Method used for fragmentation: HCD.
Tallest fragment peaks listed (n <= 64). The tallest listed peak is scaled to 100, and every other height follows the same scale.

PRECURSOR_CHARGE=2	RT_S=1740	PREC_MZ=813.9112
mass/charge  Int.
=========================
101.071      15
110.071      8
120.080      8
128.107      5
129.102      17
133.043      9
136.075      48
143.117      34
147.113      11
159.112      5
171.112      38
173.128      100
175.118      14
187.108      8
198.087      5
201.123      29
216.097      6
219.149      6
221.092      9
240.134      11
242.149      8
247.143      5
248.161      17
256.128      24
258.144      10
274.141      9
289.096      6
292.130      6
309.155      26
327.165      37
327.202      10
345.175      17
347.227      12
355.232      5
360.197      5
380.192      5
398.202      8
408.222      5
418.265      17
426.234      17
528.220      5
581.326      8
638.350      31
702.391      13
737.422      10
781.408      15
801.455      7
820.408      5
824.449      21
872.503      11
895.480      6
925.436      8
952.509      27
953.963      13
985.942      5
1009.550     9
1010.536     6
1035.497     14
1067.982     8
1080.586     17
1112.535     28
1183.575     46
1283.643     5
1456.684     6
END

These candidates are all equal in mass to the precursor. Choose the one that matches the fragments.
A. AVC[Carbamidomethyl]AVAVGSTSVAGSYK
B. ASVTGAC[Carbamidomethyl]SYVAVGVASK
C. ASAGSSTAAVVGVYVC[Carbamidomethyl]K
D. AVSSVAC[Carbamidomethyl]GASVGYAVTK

D, sequence AVSSVAC[Carbamidomethyl]GASVGYAVTK. Matched ions (b and y): 3 for A, 2 for B, 2 for C and 15 for D.

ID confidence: confident, 99%
Fragment assignments:
147.113 y1
248.161 y2
347.227 y3
418.265 y4
581.326 y5
638.350 y6
737.422 y7
824.449 y8
895.480 y9
952.509 y10
1112.535 y11
1183.575 y12
171.112 b2
258.144 b3
345.175 b4
129.102 y1-H2O
240.134 b3-H2O
327.165 b4-H2O
426.234 b5-H2O
143.117 a2
159.112 internal VS-CO
173.128 internal VT-CO
187.108 internal VS
198.087 internal GAS-H2O
201.123 internal VT
216.097 internal GAS
221.092 internal GY
256.128 internal VSS-H2O
274.141 internal VSS
289.096 internal AC[Carbamidomethyl]G
292.130 internal GYA
133.043 immonium C(cam)
136.075 immonium Y